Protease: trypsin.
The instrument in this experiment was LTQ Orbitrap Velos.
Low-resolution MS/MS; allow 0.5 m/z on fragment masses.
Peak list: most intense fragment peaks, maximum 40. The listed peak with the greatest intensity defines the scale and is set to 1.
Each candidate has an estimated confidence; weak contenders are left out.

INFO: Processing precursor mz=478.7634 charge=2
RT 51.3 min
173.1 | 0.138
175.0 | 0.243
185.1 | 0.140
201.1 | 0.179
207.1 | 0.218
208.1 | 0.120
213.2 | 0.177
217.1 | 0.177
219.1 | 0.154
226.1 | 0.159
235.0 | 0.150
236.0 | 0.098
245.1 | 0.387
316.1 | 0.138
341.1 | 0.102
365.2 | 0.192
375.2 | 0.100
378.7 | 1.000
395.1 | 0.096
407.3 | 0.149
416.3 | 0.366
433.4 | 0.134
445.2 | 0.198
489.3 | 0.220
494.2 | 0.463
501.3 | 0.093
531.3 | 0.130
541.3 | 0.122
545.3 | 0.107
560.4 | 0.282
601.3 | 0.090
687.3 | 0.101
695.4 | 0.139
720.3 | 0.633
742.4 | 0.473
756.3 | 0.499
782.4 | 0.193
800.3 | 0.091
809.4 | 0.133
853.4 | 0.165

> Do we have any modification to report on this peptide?
No.

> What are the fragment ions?
- y1, 175.0
- y3, 416.3
- y4, 531.3
- y6, 756.3
- y6²⁺, 378.7
- b2, 201.1
- b5, 541.3
- b7, 782.4
- a2, 173.1

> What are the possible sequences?
LSPQDQLR (prob. 95%)